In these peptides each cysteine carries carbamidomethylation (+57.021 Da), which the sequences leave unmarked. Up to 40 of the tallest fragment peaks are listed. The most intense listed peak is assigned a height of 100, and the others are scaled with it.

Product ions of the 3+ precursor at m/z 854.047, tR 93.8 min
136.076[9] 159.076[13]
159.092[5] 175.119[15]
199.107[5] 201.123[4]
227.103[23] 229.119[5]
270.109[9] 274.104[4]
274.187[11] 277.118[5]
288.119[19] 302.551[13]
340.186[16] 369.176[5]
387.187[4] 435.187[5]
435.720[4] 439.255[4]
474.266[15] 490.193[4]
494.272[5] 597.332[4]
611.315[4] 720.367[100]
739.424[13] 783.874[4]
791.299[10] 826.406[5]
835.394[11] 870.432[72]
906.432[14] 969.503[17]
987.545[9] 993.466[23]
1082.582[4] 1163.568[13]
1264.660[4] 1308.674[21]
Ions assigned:
m/z 136.076: Y immonium
m/z 159.076: b2+
m/z 159.092: W immonium
m/z 175.119: y1+
m/z 199.107: PE-CO internal
m/z 201.123: LS internal
m/z 227.103: PE internal
m/z 270.109: b3-H2O+
m/z 274.104: SAD internal
m/z 277.118: EF internal
m/z 288.119: b3+
m/z 387.187: LSAD internal
m/z 435.187: b4+
m/z 490.193: PGDYG internal
m/z 494.272: y4+
m/z 720.367: y6+
m/z 835.394: y7+
m/z 906.432: y8+
m/z 993.466: y9+
m/z 1163.568: y11+
Best hit: TGEFPGDYGWDTAGLSADPETFAR
Assignment confidence: good
Modifications: none
Molecular formula: C114H158N28O40
Calculated monoisotopic mass: 2559.1190 Da
Explained intensity: 55%
Bond coverage: 10 of 23
Cleavage: one end was not made by the enzyme
Order not fixed by the main ion series: T1-G2, P5-A13, G14-L15, P19-E20, T21-A23

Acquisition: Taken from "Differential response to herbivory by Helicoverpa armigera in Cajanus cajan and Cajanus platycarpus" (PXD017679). This sample is of Cajanus cajan origin. Protein digestion was performed with trypsin. Spectra from Q Exactive HF.